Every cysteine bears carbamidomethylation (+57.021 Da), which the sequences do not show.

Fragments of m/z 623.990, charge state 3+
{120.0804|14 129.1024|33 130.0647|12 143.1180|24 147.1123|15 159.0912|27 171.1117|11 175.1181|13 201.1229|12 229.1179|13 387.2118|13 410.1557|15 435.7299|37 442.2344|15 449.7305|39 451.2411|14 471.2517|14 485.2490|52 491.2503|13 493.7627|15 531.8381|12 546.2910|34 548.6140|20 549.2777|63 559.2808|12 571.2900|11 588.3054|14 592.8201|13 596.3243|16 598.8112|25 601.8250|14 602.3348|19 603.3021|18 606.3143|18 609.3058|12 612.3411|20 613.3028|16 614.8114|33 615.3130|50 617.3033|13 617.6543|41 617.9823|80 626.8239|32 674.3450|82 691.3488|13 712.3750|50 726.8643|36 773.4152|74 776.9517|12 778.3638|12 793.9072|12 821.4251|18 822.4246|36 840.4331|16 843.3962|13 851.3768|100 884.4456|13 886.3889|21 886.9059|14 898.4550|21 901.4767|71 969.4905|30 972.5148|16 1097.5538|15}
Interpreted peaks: 175.1181 -> y1 +R; 546.2910 -> y4 +EEL; 674.3450 -> y5 +Q; 773.4152 -> y6 +V; 387.2118 -> y6^2; 901.4767 -> y7 +Q; 451.2411 -> y7^2; 972.5148 -> y8 +A; 821.4251 -> y14^2; 229.1179 -> b2 +VE; 712.3750 -> b7; 898.4550 -> b8 +W; 449.7305 -> b8^2; 969.4905 -> b9 +A; 485.2490 -> b9^2; 1097.5538 -> b10 +Q; 549.2777 -> b10^2; 598.8112 -> b11^2 +V; 884.4456 -> y7-NH3; 442.2344 -> y7-H2O^2; 571.2900 -> y9-NH3^2; 201.1229 -> a2; 617.9823 -> prec-H2O^3; 159.0912 -> imm(W)
Peptide: VEARGAQWAQVQEELR, probability 0.99
Intensity explained: 48%
Observed mass: 1868.948 Da

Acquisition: Recorded for this sample: run type: standard. Note that fragmentation was by HCD. These are synthetic peptides, not a digest.